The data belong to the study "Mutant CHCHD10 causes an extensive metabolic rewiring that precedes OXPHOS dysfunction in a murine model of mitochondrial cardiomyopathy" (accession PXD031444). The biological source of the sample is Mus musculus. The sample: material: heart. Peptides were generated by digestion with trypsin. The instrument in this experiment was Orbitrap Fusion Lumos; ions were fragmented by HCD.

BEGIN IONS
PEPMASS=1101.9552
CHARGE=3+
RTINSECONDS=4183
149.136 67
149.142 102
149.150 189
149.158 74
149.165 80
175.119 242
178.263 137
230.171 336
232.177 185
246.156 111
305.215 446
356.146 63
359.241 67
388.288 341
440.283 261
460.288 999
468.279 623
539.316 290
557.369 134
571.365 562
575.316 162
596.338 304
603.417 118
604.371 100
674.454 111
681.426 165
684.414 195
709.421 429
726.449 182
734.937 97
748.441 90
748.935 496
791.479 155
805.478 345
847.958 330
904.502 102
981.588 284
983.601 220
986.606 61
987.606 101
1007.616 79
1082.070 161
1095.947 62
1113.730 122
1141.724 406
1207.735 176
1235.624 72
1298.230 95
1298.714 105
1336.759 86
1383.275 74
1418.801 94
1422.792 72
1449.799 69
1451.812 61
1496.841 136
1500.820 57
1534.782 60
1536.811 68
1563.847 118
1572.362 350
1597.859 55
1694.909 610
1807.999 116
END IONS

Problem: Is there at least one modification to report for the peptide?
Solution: Yes, the following: a TMTpro tag on the N-terminus, a TMTpro tag on K5, carbamidomethylation on C12 and a TMTpro tag on K16.

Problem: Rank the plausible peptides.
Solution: [TMTpro]-YAGLK[TMTpro]PEELPTC[Carbamidomethyl]ESLK[TMTpro]DTIAR (very strong, 99%)

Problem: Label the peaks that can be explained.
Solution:
m/z 175.119: y(1)
m/z 246.156: y(2)
m/z 305.215: tag ion
m/z 356.146: PEE internal
m/z 359.241: y(3)
m/z 440.283: a(1)
m/z 460.288: y(4)
m/z 468.279: b(1)
m/z 539.316: b(2)
m/z 571.365: b(5)^2+
m/z 575.316: y(5)
m/z 596.338: b(3)
m/z 603.417: GLK[TMTpro] internal
m/z 604.371: y(8)^2+
m/z 674.454: AGLK[TMTpro] internal
m/z 681.426: a(4)
m/z 684.414: b(7)^2+
m/z 709.421: b(4)
m/z 748.935: b(8)^2+
m/z 805.478: b(9)^2+
m/z 847.958: y(12)^2+
m/z 904.502: y(13)^2+
m/z 1007.616: y(6)
m/z 1082.070: y(16)^2+
m/z 1095.947: precursor-H2O^3+
m/z 1113.730: a(5)
m/z 1141.724: b(5)
m/z 1207.735: y(8)
m/z 1298.230: y(17)^2+
m/z 1383.275: y(19)^2+
m/z 1418.801: y(20)^2+
m/z 1422.792: b(17)^2+
m/z 1597.859: y(11)
m/z 1694.909: y(12)
m/z 1807.999: y(13)

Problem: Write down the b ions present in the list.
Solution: b1, b2, b3, b4, b5, b7, b8, b9 and b17.

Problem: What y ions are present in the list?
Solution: y1, y2, y3, y4, y5, y6, y8, y11, y12, y13, y16, y17, y19 and y20.

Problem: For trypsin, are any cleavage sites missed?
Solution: The number of missed sites is 1: after K16.

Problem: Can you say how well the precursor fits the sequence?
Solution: Compared with the calculated m/z (1101.9528), the error amounts to +2.2 ppm.